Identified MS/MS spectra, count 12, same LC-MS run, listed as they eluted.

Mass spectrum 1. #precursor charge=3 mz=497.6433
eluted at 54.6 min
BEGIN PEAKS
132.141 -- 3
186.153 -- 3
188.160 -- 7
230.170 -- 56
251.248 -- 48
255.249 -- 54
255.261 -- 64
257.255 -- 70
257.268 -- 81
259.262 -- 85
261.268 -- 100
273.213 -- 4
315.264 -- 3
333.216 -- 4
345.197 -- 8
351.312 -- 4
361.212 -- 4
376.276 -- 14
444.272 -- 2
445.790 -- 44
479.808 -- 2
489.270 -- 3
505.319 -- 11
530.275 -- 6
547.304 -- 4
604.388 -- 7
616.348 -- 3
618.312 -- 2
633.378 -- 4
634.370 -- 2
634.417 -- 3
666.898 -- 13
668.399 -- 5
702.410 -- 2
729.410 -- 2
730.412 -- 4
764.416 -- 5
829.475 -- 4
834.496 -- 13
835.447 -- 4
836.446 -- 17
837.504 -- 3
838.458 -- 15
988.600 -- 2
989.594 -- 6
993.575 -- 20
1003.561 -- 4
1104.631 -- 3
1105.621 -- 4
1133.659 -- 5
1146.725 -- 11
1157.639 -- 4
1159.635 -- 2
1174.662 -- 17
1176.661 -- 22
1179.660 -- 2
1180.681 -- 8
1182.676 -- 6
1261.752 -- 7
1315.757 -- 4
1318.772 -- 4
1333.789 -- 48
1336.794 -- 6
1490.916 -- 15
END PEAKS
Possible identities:
1. (tmt)-DGQK(tmt)VEK(tmt) (high, 90%)
PTMs: a TMT 6/10/11-plex tag on the N-terminus, a TMT 6/10/11-plex tag on K4 and a TMT 6/10/11-plex tag on K7
Error: +0.5 ppm
Intensity explained: 13%
Protein match: Thioredoxin domain-containing protein 5 (MGAL_10B041593, A0A8B6BT38)
What each peak is: 230.170 intact tag; 1490.916 parent; 376.276 y1; 505.319 y2; 1146.725 y6; 345.197 b1; 604.388 y3; 530.275 b3; 444.272 b4++

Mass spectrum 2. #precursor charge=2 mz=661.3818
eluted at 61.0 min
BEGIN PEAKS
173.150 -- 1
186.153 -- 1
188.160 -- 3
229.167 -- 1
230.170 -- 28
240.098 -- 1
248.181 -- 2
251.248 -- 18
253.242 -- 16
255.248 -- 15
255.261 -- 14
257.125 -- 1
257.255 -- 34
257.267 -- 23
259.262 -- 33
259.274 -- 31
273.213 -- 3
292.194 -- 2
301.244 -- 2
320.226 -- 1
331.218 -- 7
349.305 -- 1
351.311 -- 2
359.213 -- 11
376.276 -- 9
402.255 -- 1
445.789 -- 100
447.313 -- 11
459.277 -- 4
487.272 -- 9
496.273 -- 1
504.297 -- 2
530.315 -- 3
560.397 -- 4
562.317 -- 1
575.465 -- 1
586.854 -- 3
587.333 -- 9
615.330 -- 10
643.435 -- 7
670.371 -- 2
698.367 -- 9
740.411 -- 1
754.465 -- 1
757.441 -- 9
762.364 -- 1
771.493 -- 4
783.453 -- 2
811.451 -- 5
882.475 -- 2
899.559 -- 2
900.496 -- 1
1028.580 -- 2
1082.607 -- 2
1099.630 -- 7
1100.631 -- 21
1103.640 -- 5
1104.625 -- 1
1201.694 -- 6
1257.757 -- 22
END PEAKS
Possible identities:
1. (tmt)-EQQM(ox)IAK(tmt) (high, 90%)
PTMs: a TMT 6/10/11-plex tag on the N-terminus, oxidation on M4 and a TMT 6/10/11-plex tag on K7
Error: +1.0 ppm
Intensity explained: 24%
What each peak is: 230.170 intact tag; 359.213 b1; 447.313 y2; 615.330 b3; 587.333 a3; 487.272 b2; 376.276 y1; 698.367 b4-CH4SO; 643.435 y4-CH4SO; 331.218 a1; 811.451 b5-CH4SO; 560.397 y3; 459.277 a2; 771.493 y5-CH4SO; 762.364 b4

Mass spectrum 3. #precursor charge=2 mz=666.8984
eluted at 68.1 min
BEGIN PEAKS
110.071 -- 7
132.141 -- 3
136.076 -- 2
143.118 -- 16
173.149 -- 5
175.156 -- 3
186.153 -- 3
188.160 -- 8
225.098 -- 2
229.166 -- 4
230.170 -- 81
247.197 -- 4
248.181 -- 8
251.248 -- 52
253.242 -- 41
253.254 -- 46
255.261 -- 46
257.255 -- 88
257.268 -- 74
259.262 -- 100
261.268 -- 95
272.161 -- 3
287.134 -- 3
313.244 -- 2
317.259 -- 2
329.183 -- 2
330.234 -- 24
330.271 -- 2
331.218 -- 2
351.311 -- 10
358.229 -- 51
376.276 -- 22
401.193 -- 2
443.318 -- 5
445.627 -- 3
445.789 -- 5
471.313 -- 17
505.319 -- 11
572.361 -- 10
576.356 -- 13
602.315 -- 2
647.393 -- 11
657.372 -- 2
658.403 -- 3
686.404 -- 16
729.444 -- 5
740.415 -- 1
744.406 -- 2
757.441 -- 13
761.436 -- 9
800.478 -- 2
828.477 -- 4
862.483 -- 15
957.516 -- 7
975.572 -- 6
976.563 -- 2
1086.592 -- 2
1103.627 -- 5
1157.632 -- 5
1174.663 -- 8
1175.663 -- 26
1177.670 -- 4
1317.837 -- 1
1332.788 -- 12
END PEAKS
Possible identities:
1. (tmt)-QITNAAEK(tmt) (very high, 99%)
PTMs: a TMT 6/10/11-plex tag on the N-terminus and a TMT 6/10/11-plex tag on K8
Error: +0.6 ppm
Intensity explained: 33%
Protein match: ADP-dependent glucokinase (MGAL_10B023271, A0A8B6C5E6)
What each peak is: 230.170 intact tag; 358.229 b1; 330.234 a1; 376.276 y1; 471.313 b2; 686.404 b4; 862.483 y6; 757.441 b5; 576.356 y3; 1332.788 parent; 647.393 y4; 505.319 y2; 572.361 b3; 761.436 y5; 957.516 b7; 975.572 y7; 443.318 a2; 729.444 a5; 828.477 b6; 287.134 internal TNA; 744.406 y5-NH3; 800.478 a6; 329.183 internal ITN; 740.415 b5-NH3

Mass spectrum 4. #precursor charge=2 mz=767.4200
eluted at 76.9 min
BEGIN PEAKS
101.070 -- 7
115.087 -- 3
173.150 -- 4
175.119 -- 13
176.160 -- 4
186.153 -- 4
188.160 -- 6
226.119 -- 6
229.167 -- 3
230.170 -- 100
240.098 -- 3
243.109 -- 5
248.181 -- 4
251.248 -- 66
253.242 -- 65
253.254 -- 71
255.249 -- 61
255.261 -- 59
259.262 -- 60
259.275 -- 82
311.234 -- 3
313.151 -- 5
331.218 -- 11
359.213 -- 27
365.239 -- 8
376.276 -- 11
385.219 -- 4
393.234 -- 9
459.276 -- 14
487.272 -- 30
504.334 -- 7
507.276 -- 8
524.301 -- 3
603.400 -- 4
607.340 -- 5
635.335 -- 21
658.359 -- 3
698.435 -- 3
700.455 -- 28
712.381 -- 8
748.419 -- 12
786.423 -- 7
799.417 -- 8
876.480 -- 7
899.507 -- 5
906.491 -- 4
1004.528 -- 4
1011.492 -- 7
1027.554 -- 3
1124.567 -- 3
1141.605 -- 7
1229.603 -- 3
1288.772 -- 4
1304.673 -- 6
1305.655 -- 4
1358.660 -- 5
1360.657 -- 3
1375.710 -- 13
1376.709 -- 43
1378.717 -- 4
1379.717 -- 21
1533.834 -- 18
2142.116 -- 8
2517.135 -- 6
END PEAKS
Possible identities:
1. (tmt)-YNQLQQQNLR (high, 90%)
PTMs: a TMT 6/10/11-plex tag on the N-terminus
Error: -0.5 ppm
Intensity explained: 24%
Protein match: Transmembrane protein 231 (MGAL_10B001818, A0A8B6FI18)
What each peak is: 230.170 intact tag; 635.335 b3; 1533.834 parent; 175.119 y1; 748.419 b4; 393.234 b1; 365.239 a1; 507.276 b2; 786.423 y6; 1141.605 y9; 876.480 b5; 101.070 immonium Q; 607.340 a3; 899.507 y7; 1004.528 b6; 385.219 y3-NH3; 1027.554 y8; 658.359 y5; 1229.603 b8-NH3; 1124.567 y9-NH3
Likely co-fragmented peptide: (tmt)-EQPQSPDAC(cam)K(tmt)PVQK(tmt) [z=3] - 376.276 y1; 487.272 b2; 504.334 y2; 603.400 y3; 700.455 y4; 712.381 b4; 799.417 b5; 1011.492 b7

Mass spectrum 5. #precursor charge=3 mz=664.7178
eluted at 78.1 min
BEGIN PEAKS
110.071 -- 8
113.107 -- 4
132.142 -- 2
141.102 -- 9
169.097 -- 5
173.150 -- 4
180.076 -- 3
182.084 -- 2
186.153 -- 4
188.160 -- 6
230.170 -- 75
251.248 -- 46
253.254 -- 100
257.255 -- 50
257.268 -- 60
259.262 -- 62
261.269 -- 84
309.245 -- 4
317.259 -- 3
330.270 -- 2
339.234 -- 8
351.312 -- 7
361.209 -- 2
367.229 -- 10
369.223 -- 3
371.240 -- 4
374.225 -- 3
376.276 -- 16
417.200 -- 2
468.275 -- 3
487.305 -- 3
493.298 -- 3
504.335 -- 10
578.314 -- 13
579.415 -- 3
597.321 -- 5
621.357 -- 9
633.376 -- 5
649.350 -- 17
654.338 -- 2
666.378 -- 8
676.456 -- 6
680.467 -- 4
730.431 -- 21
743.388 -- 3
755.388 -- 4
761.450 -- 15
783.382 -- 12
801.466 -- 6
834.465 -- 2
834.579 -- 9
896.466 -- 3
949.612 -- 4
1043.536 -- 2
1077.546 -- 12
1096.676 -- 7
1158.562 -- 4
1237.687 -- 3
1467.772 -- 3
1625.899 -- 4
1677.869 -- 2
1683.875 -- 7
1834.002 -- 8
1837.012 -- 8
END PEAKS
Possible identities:
1. (tmt)-HTEGEIFDTK(tmt)K(tmt) (high, 90%)
PTMs: a TMT 6/10/11-plex tag on the N-terminus, a TMT 6/10/11-plex tag on K10 and a TMT 6/10/11-plex tag on K11
Error: +1.0 ppm
Intensity explained: 22%
What each peak is: 230.170 intact tag; 376.276 y1; 783.382 b5; 367.229 b1; 834.579 y3; 339.234 a1; 110.071 immonium H; 1096.676 y5; 597.321 b3; 1625.899 y10; 1158.562 b8; 755.388 a5; 949.612 y4; 896.466 b6; 468.275 b2; 1043.536 b7; 654.338 b4

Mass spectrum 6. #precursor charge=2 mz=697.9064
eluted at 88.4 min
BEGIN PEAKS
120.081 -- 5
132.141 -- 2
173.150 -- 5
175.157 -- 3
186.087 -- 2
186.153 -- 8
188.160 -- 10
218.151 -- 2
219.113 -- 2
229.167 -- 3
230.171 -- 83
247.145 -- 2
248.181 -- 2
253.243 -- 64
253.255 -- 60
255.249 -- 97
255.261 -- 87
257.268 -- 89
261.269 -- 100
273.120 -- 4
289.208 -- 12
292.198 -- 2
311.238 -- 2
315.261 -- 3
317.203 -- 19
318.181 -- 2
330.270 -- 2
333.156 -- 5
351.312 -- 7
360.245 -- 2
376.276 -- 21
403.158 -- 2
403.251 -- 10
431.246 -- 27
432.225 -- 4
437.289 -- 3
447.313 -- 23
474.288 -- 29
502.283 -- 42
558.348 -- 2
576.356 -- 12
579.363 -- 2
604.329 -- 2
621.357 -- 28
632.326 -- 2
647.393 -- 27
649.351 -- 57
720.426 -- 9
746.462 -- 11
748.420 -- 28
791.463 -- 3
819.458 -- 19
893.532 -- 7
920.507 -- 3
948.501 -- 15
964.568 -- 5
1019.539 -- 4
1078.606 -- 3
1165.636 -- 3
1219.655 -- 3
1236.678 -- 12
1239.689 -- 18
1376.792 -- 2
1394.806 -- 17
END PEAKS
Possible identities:
1. (tmt)-SNAFVAEAK(tmt) (very high, 99%)
PTMs: a TMT 6/10/11-plex tag on the N-terminus and a TMT 6/10/11-plex tag on K9
Error: +0.8 ppm
Intensity explained: 47%
Protein match: Malate dehydrogenase (MGAL_10B042068, A0A8B6C2Y2)
What each peak is: 230.171 intact tag; 649.351 b4; 502.283 b3; 474.288 a3; 621.357 a4; 748.420 b5; 431.246 b2; 647.393 y4; 447.313 y2; 376.276 y1; 317.203 b1; 819.458 b6; 1394.806 parent; 948.501 b7; 576.356 y3; 289.208 a1; 746.462 y5; 403.251 a2; 720.426 a5; 893.532 y6; 333.156 internal NAF; 964.568 y7; 120.081 immonium F; 1019.539 b8; 432.225 internal NAFV; 1078.606 y8; 791.463 a6; 920.507 a7; 558.348 y3-H2O; 632.326 b4-NH3; 318.181 internal AFV

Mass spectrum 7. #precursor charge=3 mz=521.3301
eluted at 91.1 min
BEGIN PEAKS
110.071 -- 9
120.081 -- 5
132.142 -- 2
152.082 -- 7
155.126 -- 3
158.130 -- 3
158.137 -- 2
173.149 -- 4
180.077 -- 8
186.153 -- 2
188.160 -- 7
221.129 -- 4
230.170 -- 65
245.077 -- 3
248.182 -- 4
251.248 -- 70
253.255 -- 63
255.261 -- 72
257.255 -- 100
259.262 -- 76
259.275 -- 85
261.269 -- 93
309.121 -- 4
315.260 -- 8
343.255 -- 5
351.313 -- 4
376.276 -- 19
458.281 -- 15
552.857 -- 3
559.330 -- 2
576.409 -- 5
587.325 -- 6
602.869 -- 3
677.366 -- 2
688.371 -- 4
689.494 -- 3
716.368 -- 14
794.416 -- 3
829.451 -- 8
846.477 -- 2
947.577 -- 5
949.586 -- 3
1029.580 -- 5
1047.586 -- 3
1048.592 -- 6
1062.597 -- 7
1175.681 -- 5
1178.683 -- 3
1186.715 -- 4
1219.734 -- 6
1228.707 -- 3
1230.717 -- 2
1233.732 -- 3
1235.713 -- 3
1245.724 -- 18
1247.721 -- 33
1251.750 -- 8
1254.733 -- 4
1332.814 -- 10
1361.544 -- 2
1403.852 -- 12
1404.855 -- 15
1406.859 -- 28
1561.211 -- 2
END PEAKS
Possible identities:
1. (tmt)-IDEELK(tmt)K(tmt) (high, 90%)
PTMs: a TMT 6/10/11-plex tag on the N-terminus, a TMT 6/10/11-plex tag on K6 and a TMT 6/10/11-plex tag on K7
Error: -0.7 ppm
Intensity explained: 16%
What each peak is: 230.170 intact tag; 376.276 y1; 458.281 b2; 716.368 b4; 315.260 a1; 829.451 b5; 1219.734 y6; 587.325 b3; 343.255 b1; 688.371 a4; 1186.715 b6; 552.857 y5++; 559.330 a3

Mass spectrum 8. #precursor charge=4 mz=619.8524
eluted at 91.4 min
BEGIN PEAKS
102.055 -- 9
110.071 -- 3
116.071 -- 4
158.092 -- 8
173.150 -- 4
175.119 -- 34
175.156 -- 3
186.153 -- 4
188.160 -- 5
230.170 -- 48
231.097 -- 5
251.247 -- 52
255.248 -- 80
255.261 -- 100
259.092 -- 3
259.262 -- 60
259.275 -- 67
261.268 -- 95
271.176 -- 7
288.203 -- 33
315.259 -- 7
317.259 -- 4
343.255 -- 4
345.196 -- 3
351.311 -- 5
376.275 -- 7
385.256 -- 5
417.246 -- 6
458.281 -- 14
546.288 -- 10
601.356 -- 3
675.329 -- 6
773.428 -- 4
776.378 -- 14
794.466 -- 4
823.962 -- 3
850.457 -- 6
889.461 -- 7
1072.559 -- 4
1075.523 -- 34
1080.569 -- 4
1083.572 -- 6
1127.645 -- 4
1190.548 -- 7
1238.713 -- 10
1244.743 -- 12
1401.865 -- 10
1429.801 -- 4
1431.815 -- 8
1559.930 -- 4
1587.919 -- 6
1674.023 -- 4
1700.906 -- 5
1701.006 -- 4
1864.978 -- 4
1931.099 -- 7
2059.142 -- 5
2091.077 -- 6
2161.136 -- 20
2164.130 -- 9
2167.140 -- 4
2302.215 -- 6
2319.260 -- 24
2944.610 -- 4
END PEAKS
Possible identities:
1. (tmt)-IDK(tmt)NK(tmt)DGEITEEELR (very high, 99%)
PTMs: a TMT 6/10/11-plex tag on the N-terminus, a TMT 6/10/11-plex tag on K3 and a TMT 6/10/11-plex tag on K5
Error: +0.6 ppm
Intensity explained: 30%
Protein match: Reticulocalbin-3 (MGAL_10B092212B, A0A8B6GTW9)
What each peak is: 230.170 intact tag; 1075.523 y9; 175.119 y1; 288.203 y2; 458.281 b2; 776.378 y6; 546.288 y4; 1401.865 b6; 102.055 immonium E; 158.092 y1-NH3; 315.259 a1; 1190.548 y10; 889.461 y7; 1931.099 b11; 271.176 y2-NH3; 1587.919 b8; 417.246 y3; 675.329 y5; 1701.006 b9; 343.255 b1; 1559.930 a8; 794.466 b8++; 601.356 b10+++

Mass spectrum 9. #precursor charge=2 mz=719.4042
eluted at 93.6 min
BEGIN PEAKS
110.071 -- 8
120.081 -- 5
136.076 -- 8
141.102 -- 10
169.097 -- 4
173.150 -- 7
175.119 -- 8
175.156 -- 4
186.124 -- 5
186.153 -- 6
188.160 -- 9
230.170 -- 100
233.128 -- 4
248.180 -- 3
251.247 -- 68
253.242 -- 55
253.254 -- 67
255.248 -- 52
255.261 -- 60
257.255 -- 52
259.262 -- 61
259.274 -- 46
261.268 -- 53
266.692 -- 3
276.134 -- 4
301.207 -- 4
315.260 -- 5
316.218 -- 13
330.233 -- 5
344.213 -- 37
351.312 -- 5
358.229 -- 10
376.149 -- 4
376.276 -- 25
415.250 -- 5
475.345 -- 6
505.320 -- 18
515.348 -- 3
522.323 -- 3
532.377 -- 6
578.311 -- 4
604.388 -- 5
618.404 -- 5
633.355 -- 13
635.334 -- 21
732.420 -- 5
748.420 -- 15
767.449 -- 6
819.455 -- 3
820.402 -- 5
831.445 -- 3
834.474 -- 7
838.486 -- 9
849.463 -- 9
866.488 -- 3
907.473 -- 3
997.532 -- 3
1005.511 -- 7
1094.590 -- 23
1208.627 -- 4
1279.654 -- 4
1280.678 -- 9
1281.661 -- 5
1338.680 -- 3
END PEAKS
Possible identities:
1. (tmt)-NPYDTIEK(tmt) (high, 90%)
PTMs: a TMT 6/10/11-plex tag on the N-terminus and a TMT 6/10/11-plex tag on K8
Error: +1.5 ppm
Intensity explained: 24%
Protein match: DUF7802 domain-containing protein (MGAL_10B031593, A0A8B6BTL5)
What each peak is: 230.170 intact tag; 344.213 b1; 376.276 y1; 1094.590 y7; 505.320 y2; 316.218 a1; 136.076 immonium Y; 834.474 y5; 618.404 y3; 820.402 b5; 997.532 y6

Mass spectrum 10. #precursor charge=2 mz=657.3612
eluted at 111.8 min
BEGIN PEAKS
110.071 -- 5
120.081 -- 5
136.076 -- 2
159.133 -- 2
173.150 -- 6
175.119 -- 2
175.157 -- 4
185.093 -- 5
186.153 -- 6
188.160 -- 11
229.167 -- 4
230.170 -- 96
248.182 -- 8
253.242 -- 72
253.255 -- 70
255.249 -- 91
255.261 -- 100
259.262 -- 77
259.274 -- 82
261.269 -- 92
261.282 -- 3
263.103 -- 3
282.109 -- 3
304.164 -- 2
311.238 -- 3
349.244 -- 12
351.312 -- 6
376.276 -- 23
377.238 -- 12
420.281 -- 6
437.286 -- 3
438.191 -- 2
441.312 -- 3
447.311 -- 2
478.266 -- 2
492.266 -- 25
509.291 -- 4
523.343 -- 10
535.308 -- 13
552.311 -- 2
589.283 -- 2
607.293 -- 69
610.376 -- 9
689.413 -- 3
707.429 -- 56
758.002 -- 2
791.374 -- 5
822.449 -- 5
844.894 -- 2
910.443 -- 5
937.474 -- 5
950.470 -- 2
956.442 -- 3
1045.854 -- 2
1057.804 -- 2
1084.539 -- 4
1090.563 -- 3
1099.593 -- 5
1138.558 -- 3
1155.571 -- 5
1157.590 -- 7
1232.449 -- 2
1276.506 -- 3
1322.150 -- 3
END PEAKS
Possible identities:
1. (tmt)-FDDPSFK(tmt) (very high, 99%)
PTMs: a TMT 6/10/11-plex tag on the N-terminus and a TMT 6/10/11-plex tag on K7
Error: +0.7 ppm
Intensity explained: 31%
Protein match: Isocitrate dehydrogenase [NAD] subunit, mitochondrial (MGAL_10B086639, A0A8B6GGV0)
What each peak is: 230.170 intact tag; 607.293 b3; 707.429 y4; 492.266 b2; 376.276 y1; 377.238 b1; 349.244 a1; 523.343 y2; 610.376 y3; 120.081 immonium F; 937.474 y6; 822.449 y5; 791.374 b5; 689.413 y4-H2O; 589.283 b3-H2O

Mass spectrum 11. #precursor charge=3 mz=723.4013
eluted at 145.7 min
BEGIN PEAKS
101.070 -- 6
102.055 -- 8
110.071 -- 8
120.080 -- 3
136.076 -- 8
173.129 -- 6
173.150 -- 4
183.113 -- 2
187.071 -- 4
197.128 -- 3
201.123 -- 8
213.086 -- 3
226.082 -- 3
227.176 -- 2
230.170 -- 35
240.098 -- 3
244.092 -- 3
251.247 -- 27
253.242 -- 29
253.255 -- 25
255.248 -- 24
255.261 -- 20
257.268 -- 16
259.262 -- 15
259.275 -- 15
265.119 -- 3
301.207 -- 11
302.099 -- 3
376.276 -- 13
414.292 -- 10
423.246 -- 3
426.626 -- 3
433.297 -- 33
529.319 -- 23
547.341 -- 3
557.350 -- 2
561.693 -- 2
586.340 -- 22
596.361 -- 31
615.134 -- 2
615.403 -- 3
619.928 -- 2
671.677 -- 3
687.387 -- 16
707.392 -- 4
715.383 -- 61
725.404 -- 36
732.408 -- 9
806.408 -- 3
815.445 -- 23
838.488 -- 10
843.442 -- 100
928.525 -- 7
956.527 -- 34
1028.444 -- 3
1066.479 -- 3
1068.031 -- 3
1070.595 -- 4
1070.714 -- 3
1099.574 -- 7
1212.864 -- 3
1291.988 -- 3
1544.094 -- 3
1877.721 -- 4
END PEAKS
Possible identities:
1. (tmt)-AIDGEQIISSSIEYGK(tmt) (very high, 99%)
PTMs: a TMT 6/10/11-plex tag on the N-terminus and a TMT 6/10/11-plex tag on K16
Error: +2.0 ppm
Intensity explained: 66%
Protein match: Vitellogenin domain-containing protein (MGAL_10B060088, A0A8B6F476)
What each peak is: 843.442 b6; 715.383 b5; 725.404 y4; 230.170 intact tag; 956.527 b7; 433.297 y2; 596.361 y3; 815.445 a6; 529.319 b3; 586.340 b4; 687.387 a5; 376.276 y1; 301.207 b1; 838.488 y5; 414.292 b2; 136.076 immonium Y; 102.055 immonium E; 201.123 internal IS; 1099.574 y8; 928.525 a7; 173.129 internal IS-CO; 101.070 immonium Q; 187.071 internal GE; 707.392 y4-H2O; 302.099 internal DGE; 227.176 internal II; 183.113 internal IS-H2O

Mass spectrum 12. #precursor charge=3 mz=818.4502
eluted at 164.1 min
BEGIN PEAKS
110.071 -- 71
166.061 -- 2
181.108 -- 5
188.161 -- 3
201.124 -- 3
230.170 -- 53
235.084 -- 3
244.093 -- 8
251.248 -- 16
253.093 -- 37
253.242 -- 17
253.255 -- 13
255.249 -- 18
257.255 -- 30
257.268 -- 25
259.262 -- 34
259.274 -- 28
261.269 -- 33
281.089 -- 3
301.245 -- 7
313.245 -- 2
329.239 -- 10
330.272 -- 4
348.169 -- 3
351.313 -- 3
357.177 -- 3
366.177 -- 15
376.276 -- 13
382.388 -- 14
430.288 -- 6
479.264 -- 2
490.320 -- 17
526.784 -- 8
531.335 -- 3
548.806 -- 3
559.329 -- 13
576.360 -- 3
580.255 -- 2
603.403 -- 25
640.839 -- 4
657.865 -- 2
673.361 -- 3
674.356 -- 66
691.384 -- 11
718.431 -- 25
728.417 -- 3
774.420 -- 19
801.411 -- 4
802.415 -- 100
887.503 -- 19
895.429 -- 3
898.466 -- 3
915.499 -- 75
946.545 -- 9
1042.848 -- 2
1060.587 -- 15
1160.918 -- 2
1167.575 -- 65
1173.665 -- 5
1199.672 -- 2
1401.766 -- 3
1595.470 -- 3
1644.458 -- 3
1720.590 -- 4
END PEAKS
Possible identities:
1. (tmt)-VTEDQLHDILNEVDLNK(tmt) (very high, 99%)
PTMs: a TMT 6/10/11-plex tag on the N-terminus and a TMT 6/10/11-plex tag on K17
Error: +3.0 ppm
Intensity explained: 69%
Protein match: Glycerol-3-phosphate dehydrogenase (MGAL_10B063927, A0A8B6FJG6)
What each peak is: 802.415 b5; 915.499 b6; 110.071 immonium H; 674.356 b4; 1167.575 b8; 230.170 intact tag; 253.093 internal HD; 718.431 y4; 603.403 y3; 774.420 a5; 887.503 a6; 490.320 y2; 366.177 internal LHD; 1060.587 y7; 376.276 y1; 559.329 b3; 329.239 b1; 946.545 y6; 526.784 b7++; 244.093 internal DQ; 301.245 a1; 430.288 b2; 1173.665 y8; 640.839 b9++; 898.466 b6-NH3; 531.335 a3; 357.177 internal DQL; 479.264 internal LHDI

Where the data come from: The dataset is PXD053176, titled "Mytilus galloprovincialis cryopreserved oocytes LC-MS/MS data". Material from Mytilus galloprovincialis was analysed. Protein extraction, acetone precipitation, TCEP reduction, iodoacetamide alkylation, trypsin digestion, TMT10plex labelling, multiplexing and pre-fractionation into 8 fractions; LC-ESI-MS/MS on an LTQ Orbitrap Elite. Sample details: material: oocytes; multiplexed conditions: seawater control, DMSO 1.5 M, ethylene glycol 1.5 M, each cryoprotectant with flash freezing or monitored slow freezing; fraction: 4. Digested with trypsin. The experiment used LTQ Orbitrap Elite as its mass spectrometer.